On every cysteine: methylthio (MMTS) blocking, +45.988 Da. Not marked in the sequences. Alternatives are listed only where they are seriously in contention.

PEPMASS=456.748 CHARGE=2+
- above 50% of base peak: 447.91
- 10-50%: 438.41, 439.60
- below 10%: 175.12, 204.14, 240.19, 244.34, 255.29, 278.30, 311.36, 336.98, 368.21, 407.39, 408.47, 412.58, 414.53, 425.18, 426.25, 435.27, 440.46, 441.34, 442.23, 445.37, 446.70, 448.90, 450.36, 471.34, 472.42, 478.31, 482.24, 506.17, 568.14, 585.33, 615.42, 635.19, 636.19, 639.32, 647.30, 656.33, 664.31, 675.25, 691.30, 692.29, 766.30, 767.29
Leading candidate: QQANGPIGK (99%)
Share of listed intensity explained: 59% | Cleavages seen: 5 of 8 | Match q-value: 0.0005 | Protein match: Chitin-binding type-2 domain-containing protein (BEMITA_LOCUS8948, A0A9P0AEQ6) | Protein positions: 91-99 | Species: Bemisia tabaci | Residues the ladder does not order: G5-I7
Fragment matches:
204.14	y2
240.19	b2-NH3
425.18	b4-NH3
426.25	b4-NH3 iso1
447.91	p-H2O 2+
471.34	y5
472.42	y5 iso1
585.33	y6
656.33	y7
692.29	b7-NH3
766.30	b8
767.29	b8 iso1

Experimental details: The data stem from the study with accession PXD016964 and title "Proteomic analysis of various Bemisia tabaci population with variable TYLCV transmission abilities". Species: Bemisia tabaci. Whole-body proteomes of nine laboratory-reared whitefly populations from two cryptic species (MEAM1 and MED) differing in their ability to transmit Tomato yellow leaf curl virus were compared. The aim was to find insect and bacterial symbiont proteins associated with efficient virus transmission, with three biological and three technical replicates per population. Recorded for this sample: material: whole adult insects; medium: cotton seedlings. Proteins were digested with trypsin. Acquired on LTQ Orbitrap Velos. Low-resolution MS/MS; allow 0.5 m/z on fragment masses.